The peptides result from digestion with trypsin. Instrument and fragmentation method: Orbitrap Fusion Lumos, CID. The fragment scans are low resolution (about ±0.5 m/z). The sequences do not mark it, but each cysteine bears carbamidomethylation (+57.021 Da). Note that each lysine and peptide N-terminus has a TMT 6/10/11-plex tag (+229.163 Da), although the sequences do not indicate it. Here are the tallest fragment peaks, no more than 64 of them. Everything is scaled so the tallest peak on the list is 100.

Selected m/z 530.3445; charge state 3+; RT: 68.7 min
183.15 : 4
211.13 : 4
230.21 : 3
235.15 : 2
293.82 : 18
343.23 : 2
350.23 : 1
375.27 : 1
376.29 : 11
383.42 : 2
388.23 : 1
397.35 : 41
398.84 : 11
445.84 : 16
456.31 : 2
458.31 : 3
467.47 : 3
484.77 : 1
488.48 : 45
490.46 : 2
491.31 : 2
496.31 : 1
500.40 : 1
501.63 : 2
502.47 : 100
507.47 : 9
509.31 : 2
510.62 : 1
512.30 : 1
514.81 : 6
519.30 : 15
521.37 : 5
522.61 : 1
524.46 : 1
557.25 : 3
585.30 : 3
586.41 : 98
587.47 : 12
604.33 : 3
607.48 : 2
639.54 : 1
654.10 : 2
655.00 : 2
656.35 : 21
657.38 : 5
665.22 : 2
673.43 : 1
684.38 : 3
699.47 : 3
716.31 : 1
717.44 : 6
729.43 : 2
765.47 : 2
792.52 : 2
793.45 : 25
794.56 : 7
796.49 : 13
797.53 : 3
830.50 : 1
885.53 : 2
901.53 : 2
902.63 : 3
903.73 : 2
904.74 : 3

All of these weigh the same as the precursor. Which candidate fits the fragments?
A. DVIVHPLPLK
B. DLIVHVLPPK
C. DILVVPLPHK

Which one? A, DVIVHPLPLK. Matched b and y fragment ions: 15 for A, 4 for B and 3 for C.

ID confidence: 99%
Annotation: 376.29 [y1 +K], 586.41 [y3 +PL], 293.82 [y3^2], 699.47 [y4 +L], 796.49 [y5 +P], 398.84 [y5^2], 467.47 [y6^2 +H], 557.25 [b3 +DVI], 656.35 [b4 +V], 793.45 [b5 +H], 397.35 [b5^2], 445.84 [b6^2 +P], 502.47 [b7^2 +L], 607.48 [b9^2 +PL], 587.47 [y3 M+1], 657.38 [b4 M+1], 794.56 [b5 M+1], 797.53 [y5 M+1]